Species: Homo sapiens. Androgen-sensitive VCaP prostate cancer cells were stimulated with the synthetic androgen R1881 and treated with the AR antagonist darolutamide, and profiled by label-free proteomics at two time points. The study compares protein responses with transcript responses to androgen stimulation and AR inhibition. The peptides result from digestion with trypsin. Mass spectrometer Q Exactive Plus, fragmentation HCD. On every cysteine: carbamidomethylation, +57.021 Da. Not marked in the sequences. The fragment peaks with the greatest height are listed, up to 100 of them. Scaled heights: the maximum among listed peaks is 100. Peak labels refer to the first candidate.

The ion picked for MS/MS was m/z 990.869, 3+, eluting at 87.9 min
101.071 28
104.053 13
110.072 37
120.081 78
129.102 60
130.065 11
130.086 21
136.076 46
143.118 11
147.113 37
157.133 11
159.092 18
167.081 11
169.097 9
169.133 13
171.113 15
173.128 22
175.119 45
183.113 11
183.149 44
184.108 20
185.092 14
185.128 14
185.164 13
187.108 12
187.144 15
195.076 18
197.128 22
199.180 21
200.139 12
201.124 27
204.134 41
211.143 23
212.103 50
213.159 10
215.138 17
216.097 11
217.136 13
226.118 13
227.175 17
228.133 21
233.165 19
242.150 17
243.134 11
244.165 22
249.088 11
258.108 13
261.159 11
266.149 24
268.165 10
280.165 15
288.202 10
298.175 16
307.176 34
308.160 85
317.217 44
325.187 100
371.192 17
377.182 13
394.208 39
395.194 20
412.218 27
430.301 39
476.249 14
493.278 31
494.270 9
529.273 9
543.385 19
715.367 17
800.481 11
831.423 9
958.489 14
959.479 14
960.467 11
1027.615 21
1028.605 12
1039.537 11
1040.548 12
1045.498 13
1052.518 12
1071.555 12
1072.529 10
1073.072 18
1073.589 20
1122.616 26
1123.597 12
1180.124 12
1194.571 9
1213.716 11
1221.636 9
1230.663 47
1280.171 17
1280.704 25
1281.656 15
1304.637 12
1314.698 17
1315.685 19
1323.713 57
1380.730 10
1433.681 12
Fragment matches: 147.11 = y1+; 204.13 = y2+; 317.22 = y3+; 430.30 = y4+; 543.39 = y5+; 800.48 = y7+; 1027.62 = y9+; 1213.72 = y11+; 1073.07 = y20++; 1122.62 = y21++; 1180.12 = y22++; 1230.66 = y23++; 1280.17 = y24++; 1323.71 = y25++; 212.10 = b2+; 325.19 = b3+; 412.22 = b4+; 1039.54 = b10+; 129.10 = y1-H2O+; 130.09 = y1-NH3+; 187.11 = y2-NH3+; 1221.64 = y23-H2O++; 1314.70 = y25-H2O++; 195.08 = b2-NH3+; 307.18 = b3-H2O+; 308.16 = b3-NH3+; 394.21 = b4-H2O+; 395.19 = b4-NH3+; 493.28 = b5-H2O+; 184.11 = a2+; 143.12 = LG-CO internal; 171.11 = LG internal; 173.13 = IS-CO internal; 183.11 = IS-H2O internal; 183.15 = PI-CO internal; 199.18 = LL-CO internal; 200.14 = NI-CO internal; 201.12 = IS internal; 211.14 = PI internal; 215.14 = EL-CO internal; 227.18 = LL internal; 228.13 = NI internal; 242.15 = IQ internal; 243.13 = EL internal; 258.11 = QE internal; 280.17 = PIS-H2O internal; 298.18 = PIS internal; 371.19 = IQE internal; 101.07 = immonium Q; 120.08 = immonium F; 1040.55 = b10+ iso1
Proposed sequence: NPISVTDVGRPFTSGQTSVNIQELLLGK
Conf.: 99%
Modifications: none
Calculated monoisotopic mass: 2969.5822 Da
Intensity explained: 65%
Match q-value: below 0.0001
Source protein: Zinc finger protein 805 (ZNF805, Q5CZA5)
Neutral mass: 2969.585 Da
Order not shown by the fragments: N1-P2, G9-R10, P11-T17, S18-V19, N20-I21, Q22-E23